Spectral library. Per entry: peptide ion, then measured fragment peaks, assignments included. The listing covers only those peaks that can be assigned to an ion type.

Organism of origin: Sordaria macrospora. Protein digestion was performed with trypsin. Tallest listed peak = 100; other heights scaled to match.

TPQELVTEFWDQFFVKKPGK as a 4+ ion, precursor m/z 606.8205
203.10 = 14.2 [int TE-CO]
226.12 = 14.2 [int PQ]
231.10 = 9.2 [int TE]
244.09 = 15.5 [int DQ]
283.18 = 8.7 [y3-H2O]
301.19 = 91.1 [y3]
306.16 = 12.1 [int FW-CO]
334.16 = 15.2 [int FW]
355.16 = 25.3 [int PQE]
391.16 = 9.6 [int DQF]
429.28 = 36.4 [y4]
430.17 = 8.9 [int WDQ]
456.21 = 54.1 [b4]
468.25 = 27.0 [int PQEL]
539.82 = 12.5 [y9++]
541.30 = 16.3 [a5]
551.28 = 15.2 [b5-H2O]
557.38 = 27.3 [y5]
567.31 = 16.1 [int PQELV]
569.29 = 100.0 [b5]
588.34 = 8.7 [y10-H2O++]
597.34 = 33.4 [y10++]
640.36 = 8.9 [a6]
650.35 = 25.6 [b6-H2O]
656.44 = 12.3 [y6]
668.36 = 48.6 [b6]
690.37 = 47.2 [y11++]
751.40 = 58.8 [b7-H2O]
763.90 = 13.9 [y12++]
803.51 = 42.4 [y7]
880.43 = 15.0 [b8-H2O]
898.44 = 12.4 [b8]
950.58 = 20.8 [y8]
1193.66 = 36.0 [y10]
Confidence: very high

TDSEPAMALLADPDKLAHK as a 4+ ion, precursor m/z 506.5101
141.10 = 4.7 [int PA-CO]
147.11 = 7.1 [y1]
157.13 = 19.3 [int AL-CO]
169.10 = 9.2 [int PA]
175.09 = 3.9 [int AM-CO]
185.13 = 17.8 [int AL]
189.09 = 8.0 [a2]
199.07 = 2.9 [b2-H2O]
199.18 = 15.8 [int LL-CO]
203.08 = 6.7 [int AM]
213.09 = 4.4 [int DP]
217.08 = 14.9 [b2]
227.17 = 10.1 [int LL]
266.16 = 7.1 [y2-H2O]
284.17 = 7.7 [y2]
286.10 = 5.7 [b3-H2O]
296.12 = 3.0 [int SEP-H2O]
298.21 = 8.2 [int ALL]
300.16 = 10.6 [int LAD]
314.13 = 6.9 [int SEP]
316.17 = 5.4 [int MAL]
341.18 = 4.1 [int PDK]
355.21 = 5.5 [y3]
371.17 = 3.0 [int PAMA]
385.17 = 8.5 [int SEPA]
413.24 = 3.2 [int LLAD]
415.15 = 9.1 [b4-H2O]
433.16 = 10.6 [b4]
468.30 = 6.7 [y4]
525.30 = 5.5 [int PDKLA]
530.21 = 3.1 [b5]
583.24 = 15.4 [b6-H2O]
596.39 = 11.3 [y5]
601.25 = 27.5 [b6]
662.36 = 12.7 [int PDKLAH]
714.27 = 6.4 [b7-H2O]
732.29 = 12.2 [b7]
785.31 = 6.9 [b8-H2O]
790.46 = 22.1 [y7-H2O]
803.32 = 9.8 [b8]
808.47 = 100.0 [y7]
923.50 = 26.6 [y8]
994.53 = 43.9 [y9]
1089.61 = 7.5 [y10-H2O]
1107.61 = 51.1 [y10]
1202.69 = 3.1 [y11-H2O]
1220.70 = 20.5 [y11]
1291.74 = 20.4 [y12]
Confidence: very high